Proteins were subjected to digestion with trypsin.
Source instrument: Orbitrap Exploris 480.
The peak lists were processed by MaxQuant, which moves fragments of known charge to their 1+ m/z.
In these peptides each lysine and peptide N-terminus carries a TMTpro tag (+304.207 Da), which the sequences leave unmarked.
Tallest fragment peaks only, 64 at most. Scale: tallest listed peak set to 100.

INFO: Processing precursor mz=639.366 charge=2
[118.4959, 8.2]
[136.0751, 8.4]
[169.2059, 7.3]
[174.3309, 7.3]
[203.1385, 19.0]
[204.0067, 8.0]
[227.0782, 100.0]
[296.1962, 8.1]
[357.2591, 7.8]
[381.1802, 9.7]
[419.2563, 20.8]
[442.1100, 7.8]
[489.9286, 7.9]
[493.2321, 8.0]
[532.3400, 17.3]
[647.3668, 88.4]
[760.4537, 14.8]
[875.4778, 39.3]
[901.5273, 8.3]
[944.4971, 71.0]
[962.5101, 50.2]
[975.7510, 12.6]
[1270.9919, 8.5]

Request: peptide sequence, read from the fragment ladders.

The precursor sits at m/z 639.366 with charge 2+, so the neutral mass is 1276.717 Da.

Reading from the N-terminal end, the b series starts at a proton (1.007):
b1 419.2563: +418.2490 = N with the terminal +304.21
b2 532.3400: +113.0837 = L/I
b3 647.3668: +115.0268 = D
b4 760.4537: +113.0869 = L/I
b5 875.4778: +115.0241 = D
b6 962.5101: +87.0323 = S
End of the b ladder to MH+ - H2O: 297.20 = a gap of unknown composition

Together the steps give NLDLDS[297.20], with each open stretch written as its mass. Each L may be isoleucine.

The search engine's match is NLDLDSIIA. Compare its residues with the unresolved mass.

- IIA: calculated 297.205, observed 297.20
Calculated mass 1276.720 Da; observed 1276.717 Da.

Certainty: high
Assignments:
y2	203.1385
b1	419.2563
b2	532.3400
b3	647.3668
b4	760.4537
b5	875.4778
b6-18	944.4971
b6	962.5101